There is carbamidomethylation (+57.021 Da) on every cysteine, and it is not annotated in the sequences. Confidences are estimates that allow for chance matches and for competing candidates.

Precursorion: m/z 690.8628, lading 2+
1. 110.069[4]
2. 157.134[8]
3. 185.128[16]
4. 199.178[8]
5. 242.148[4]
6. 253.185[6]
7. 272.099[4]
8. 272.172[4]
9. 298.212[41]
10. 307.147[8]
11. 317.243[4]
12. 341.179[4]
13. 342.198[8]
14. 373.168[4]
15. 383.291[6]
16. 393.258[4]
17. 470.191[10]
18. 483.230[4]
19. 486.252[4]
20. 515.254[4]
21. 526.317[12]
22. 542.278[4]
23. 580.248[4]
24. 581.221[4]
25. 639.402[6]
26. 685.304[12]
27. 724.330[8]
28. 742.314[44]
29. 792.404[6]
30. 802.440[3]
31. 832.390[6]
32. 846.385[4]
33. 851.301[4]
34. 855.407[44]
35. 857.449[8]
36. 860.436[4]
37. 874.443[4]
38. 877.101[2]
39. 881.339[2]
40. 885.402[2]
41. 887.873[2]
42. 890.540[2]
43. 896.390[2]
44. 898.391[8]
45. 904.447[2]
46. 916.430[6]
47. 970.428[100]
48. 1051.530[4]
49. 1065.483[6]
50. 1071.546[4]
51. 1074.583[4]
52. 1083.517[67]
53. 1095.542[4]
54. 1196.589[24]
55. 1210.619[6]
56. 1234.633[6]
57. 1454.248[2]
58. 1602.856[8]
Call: ALIIDLGSQYCK
Reliability: very high
PTMs: only the fixed ones; Formula: C61H101N15O19S; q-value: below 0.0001; Neutral mass: 1379.711 Da
Assigned peaks: 970.428 (y8); 1083.517 (y9); 742.314 (y6); 855.407 (y7); 298.212 (b3); 1196.589 (y10); 185.128 (b2); 685.304 (y5); 526.317 (b5); 157.134 (a2); 307.147 (y2); 639.402 (b6); 1065.483 (y9-H2O); 1234.633 (b11); 373.168 (int DLGS); 1074.583 (b10)

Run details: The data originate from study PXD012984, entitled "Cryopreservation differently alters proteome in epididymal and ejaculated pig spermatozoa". Species: Sus scrofa domesticus. The sample: material: spermatozoa. Cleaved with trypsin. The data come from TripleTOF 5600.